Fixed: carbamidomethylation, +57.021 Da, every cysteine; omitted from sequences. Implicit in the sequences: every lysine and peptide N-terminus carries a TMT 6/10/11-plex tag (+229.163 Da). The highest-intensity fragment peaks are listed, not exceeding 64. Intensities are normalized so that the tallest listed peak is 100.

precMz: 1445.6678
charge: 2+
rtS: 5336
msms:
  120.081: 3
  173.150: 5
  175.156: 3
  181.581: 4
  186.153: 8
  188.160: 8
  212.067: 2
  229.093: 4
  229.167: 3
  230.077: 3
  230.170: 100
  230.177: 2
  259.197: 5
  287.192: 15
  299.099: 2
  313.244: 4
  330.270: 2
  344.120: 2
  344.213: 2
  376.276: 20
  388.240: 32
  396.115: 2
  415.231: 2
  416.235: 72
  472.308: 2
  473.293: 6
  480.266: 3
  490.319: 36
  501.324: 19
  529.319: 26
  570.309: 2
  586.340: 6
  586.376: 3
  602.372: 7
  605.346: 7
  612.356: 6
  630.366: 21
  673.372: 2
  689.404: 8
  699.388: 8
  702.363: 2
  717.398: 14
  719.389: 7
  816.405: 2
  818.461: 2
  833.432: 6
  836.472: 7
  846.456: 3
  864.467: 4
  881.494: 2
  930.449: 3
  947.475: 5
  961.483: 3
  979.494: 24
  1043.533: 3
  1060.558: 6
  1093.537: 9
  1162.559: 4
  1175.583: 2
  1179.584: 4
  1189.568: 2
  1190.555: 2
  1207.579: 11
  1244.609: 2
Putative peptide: GEITSFDNNINNS[Phospho]DLNNNDNK
P(correct): 99%
Formula: C110[13C]8H187N32[15N]2O48P
Organism: Plasmodium falciparum
Neutral mass: 2889.321 Da
Fragment annotation:
mz,ion
376.276,y1+
490.319,y2+
605.346,y3+
719.389,y4+
833.432,y5+
947.475,y6+
1060.558,y7+
1175.583,y8+
287.192,b1+
416.235,b2+
529.319,b3+
630.366,b4+
717.398,b5+
864.467,b6+
979.494,b7+
1093.537,b8+
1207.579,b9+
472.308,y2-H2O+
473.293,y2-NH3+
702.363,y4-NH3+
816.405,y5-NH3+
930.449,y6-NH3+
1043.533,y7-NH3+
1244.609,y9-H3PO4+
612.356,b4-H2O+
699.388,b5-H2O+
846.456,b6-H2O+
961.483,b7-H2O+
1189.568,b9-H2O+
1190.555,b9-NH3+
259.197,a1+
388.240,a2+
501.324,a3+
602.372,a4+
689.404,a5+
836.472,a6+
1179.584,a9+
229.093,int. NN
230.077,int. DN
344.120,int. DNN
396.115,int. S[Phospho]DL
120.081,F immonium
230.170,whole tag

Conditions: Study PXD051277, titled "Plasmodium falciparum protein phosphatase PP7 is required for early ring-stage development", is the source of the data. The sample was sourced from Plasmodium falciparum 3D7. The sample: strain: 3D7 DiCre PP7-HA:loxP; material: schizonts (saponin-lysed parasite pellet); medium: RPMI 1640 with Albumax II in human erythrocytes; extract: SMOAC phosphopeptide enrichment, basic reversed-phase fractionation; tmt channels: vehicle (DMSO) vs rapamycin-induced PP7 disruption, 5 each; fraction: fraction 4. The peptides result from digestion with trypsin. The spectra come from Orbitrap Eclipse, and fragmentation was by HCD.